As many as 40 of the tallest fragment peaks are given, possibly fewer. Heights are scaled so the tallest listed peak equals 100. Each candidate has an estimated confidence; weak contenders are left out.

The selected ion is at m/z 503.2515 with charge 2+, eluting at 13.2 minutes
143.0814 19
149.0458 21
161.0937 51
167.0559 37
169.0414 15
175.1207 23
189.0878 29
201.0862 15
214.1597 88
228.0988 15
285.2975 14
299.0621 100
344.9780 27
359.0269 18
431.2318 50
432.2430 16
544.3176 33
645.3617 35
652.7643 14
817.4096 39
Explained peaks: [(143.0814, "AA internal"), (161.0937, "a2"), (175.1207, "y1"), (189.0878, "b2"), (228.0988, "b3-H2O"), (431.2318, "y4"), (544.3176, "y5"), (645.3617, "y6"), (817.4096, "y8")]
Top candidate: TSGDTIAANR
P(correct): 99%
PTMs: none
Monoisotopic mass: 1004.4887 Da
Precursor mass error: -0.2 ppm
Cleavages seen: 5 of 9
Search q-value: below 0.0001
Species: Mycobacterium tuberculosis
Measured neutral mass: 1004.488 Da

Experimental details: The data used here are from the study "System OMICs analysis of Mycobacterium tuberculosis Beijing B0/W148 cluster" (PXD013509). The sample originates from Mycobacterium tuberculosis. Sample details: material: cells; medium: Middlebrook 7H9 with OADC; extract: whole-cell lysate, in-gel trypsin digest. Peptides were generated by digestion with trypsin. Acquisition instrument: Q Exactive.